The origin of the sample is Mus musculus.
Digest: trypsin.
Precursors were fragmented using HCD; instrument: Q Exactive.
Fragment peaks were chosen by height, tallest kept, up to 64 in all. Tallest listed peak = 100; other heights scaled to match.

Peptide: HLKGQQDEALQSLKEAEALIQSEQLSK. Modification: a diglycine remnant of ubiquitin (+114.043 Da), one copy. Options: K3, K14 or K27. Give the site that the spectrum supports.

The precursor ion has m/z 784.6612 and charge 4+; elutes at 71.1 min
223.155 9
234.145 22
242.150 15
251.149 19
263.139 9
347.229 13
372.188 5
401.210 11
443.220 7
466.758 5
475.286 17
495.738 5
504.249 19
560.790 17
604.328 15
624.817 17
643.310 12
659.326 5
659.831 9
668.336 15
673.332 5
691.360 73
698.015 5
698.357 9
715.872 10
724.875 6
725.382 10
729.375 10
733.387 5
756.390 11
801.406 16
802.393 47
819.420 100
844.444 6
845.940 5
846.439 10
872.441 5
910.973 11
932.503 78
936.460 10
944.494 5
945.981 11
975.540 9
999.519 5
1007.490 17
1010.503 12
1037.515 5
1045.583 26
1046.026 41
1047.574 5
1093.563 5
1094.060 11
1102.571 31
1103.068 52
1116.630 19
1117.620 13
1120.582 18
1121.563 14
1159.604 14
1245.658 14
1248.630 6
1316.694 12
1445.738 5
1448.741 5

There is a fit between b9^2 at 504.249, b10^2 at 560.790 and b10 at 1120.582 and K14, and none between b9^2 at 504.249, b10^2 at 560.790 and b10 at 1120.582 and K3. The site that agrees with y6 at 691.360, y7 at 819.420 and y8 at 932.503 is K14 and not K27. The modification sits at K14, so the peptide is HLKGQQDEALQSLK(gg)EAEALIQSEQLSK.

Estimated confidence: confident, 99%
Explained peaks: y7 at 819.420 | y8 at 932.503 | y6 at 691.360 | b19^2 iso1 at 1103.068 | y7-NH3 at 802.393 | b18^2 at 1046.026 | b19^2 at 1102.571 | y9 at 1045.583 | y2 at 234.145 | b9^2 at 504.249 | b2 at 251.149 | y10 at 1116.630 | b10 at 1120.582 | y4 at 475.286 | b10^2 at 560.790 | b11^2 at 624.817 | b9 at 1007.490 | y7-H2O at 801.406 | int(LQ) at 242.150 | b12^2 at 668.336 | y5 at 604.328 | y11 at 1245.658 | y3 at 347.229 | b17^2 at 1010.503 | y12 at 1316.694 | y7-H2O^2 at 401.210 | b19-NH3^2 at 1094.060 | b16^2 at 945.981 | b14^2 iso1 at 846.439 | b13-H2O^2 at 715.872 | b8 at 936.460 | b12-NH3^2 at 659.831 | a2 at 223.155 | y14^2 at 844.444 | b13^2 at 724.875 | b11 at 1248.630 | b13 at 1448.741 | y8^2 at 466.758 | y13 at 1445.738 | int(K(gg)E) at 372.188 | b14^2 at 845.940 | b18-NH3^2 at 1037.515 | b19-H2O^2 at 1093.563 | y17-H2O^2 at 999.519 | b9-NH3^2 at 495.738 | b12-H2O^2 at 659.326 | y16^2 at 944.494